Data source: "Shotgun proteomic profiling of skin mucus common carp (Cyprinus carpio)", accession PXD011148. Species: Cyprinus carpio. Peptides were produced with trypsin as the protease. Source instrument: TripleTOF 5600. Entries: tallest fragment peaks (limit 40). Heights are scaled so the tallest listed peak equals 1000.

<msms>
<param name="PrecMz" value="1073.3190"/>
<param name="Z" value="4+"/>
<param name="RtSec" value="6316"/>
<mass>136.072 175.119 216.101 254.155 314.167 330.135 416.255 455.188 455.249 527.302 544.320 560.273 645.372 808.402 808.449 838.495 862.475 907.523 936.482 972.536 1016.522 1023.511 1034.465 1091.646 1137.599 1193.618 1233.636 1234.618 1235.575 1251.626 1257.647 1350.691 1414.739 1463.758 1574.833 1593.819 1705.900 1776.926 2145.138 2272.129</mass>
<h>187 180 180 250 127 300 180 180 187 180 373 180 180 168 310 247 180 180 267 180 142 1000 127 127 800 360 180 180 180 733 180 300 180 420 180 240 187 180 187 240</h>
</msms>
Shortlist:
- LTGIPKDLPSSLNELHLDSNQIQAIELVDLSQYTQLQR | 90%
Modified residues: none
Calculated mass: 4289.2543 Da
Error: -1.7 ppm
Backbone bonds with an ion: 15 of 37
Order taken from the database: L1-L8, P9-D18, S19-N20, Q21-I22, I25-E26, D29-L30, Q32-Y33, L36-Q37
Explained peaks:
immonium Y: 136.072
y1: 175.119
internal-AIE: 314.167
y3: 416.255
y4-NH3: 527.302
y4: 544.320
y5: 645.372
b8: 838.495
y7: 936.482
b18^2: 972.536
y8: 1023.511
b22^2: 1193.618
y10-H2O: 1233.636
y10-NH3: 1234.618
y10: 1251.626
b23^2: 1257.647
y11: 1350.691
y12: 1463.758
y13-H2O: 1574.833
y14: 1705.900
y15: 1776.926
b20: 2145.138